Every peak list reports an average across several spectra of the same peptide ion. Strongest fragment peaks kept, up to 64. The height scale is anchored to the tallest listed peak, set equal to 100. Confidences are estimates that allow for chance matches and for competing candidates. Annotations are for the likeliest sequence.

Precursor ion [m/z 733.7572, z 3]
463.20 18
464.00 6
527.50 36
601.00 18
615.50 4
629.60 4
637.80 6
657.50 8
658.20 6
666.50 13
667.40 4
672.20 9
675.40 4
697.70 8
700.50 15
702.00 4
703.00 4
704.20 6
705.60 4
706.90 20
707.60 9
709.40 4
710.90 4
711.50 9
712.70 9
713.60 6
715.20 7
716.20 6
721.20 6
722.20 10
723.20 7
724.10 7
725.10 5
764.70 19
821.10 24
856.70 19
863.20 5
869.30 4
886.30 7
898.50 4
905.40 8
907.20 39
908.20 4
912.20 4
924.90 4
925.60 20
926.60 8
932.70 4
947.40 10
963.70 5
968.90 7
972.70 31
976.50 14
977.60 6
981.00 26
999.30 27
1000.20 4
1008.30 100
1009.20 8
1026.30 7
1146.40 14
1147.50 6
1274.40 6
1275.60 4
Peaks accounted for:
y6+ 700.50
y8+ 925.60
y8++ 463.20
y9++ 527.50
y10++ 601.00
y11++ 657.50
y12++ 706.90
y13++ 764.70
y14++ 821.10
y15++ 856.70
y16++ 907.20
y17++ 972.70
y18++ 1008.30
b7+ 672.20
b9+ 886.30
b10+ 999.30
b11+ 1146.40
b12++ 637.80
b18-H2O++ 947.40
y8+ 13C 926.60
b10+ 13C 1000.20
b11+ 13C 1147.50
First choice: ALAMTALDVIFKPQLLEGIR (confidence 0.99)
Modifications: none | Calculated monoisotopic mass: 2198.2497 Da | Bonds covered: 12 of 19

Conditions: Species sampled: Rattus norvegicus. Spectra were acquired by CID fragmentation. Fragments were measured at unit resolution, so match them within 0.5 m/z.